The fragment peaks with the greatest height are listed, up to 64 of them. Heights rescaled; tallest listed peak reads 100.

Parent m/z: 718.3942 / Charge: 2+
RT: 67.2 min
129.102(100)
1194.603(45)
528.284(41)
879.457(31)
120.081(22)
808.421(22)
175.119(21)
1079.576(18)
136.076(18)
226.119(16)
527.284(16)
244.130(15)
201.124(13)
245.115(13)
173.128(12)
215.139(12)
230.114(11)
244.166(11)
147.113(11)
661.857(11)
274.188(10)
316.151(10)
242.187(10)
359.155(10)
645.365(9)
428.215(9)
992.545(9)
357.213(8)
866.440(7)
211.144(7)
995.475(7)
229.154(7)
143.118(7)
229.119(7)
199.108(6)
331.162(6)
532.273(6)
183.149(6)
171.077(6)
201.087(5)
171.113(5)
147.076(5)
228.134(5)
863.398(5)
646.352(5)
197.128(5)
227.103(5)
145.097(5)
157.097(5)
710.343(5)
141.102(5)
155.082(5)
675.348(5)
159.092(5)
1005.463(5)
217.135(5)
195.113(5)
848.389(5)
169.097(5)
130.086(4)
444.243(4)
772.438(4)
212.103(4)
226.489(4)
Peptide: LKDSLAYLEEVR
How sure: 99%
Monoisotopic mass: 1434.7718 Da
Explained intensity: 31%
Measured neutral mass: 1434.774 Da
Peak assignments:
136.08: Y immonium
175.12: y1
242.19: b2
274.19: y2
316.15: int. DSL
331.16: int. KDS
357.21: b3
444.24: b4
532.27: y4
661.86: y11^2
808.42: y6
879.46: y7
992.55: y8
1079.58: y9
1194.60: y10

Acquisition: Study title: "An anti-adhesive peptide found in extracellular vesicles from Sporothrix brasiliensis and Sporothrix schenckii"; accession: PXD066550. The sample was prepared from Sporothrix sp. EVs lyophilized, bead-lysed in 8 M urea, reduced (DTT), alkylated (iodoacetamide), trypsin-digested, stage-tip desalted; nanoLC C18 90-min gradient on Orbitrap Exploris 480, DDA with HCD. enzyme=trypsin. Acquisition details: instrument Orbitrap Exploris 480, fragmentation HCD.